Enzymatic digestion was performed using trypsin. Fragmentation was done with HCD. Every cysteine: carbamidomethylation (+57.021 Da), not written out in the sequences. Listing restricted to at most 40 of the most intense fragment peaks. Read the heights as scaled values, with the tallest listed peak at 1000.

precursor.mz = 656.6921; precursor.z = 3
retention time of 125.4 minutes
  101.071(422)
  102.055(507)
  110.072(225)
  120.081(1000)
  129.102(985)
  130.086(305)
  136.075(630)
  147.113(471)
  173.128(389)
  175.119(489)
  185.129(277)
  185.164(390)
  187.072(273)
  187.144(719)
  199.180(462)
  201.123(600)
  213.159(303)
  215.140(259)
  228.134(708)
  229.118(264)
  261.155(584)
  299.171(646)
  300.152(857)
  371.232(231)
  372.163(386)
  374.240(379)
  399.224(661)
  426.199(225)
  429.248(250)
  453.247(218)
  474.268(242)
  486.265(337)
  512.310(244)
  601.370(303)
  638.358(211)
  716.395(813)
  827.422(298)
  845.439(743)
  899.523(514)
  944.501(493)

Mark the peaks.
147.113,y1 +K
261.155,y2 +N
374.240,y3 +I
601.370,y6 +GGI
716.395,y7 +N[Deamidated]
845.439,y8 +E
944.501,y9 +V
187.072,b2 +AD
300.152,b3 +L
399.224,b4 +V
512.310,b5 +I
129.102,y1-H2O
130.086,y1-NH3
827.422,y8-H2O
228.134,int(VGA)
102.055,immonium E

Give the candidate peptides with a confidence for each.
ADLVIVGAEGVVEN[Deamidated]GGIINK
Probability: 0.99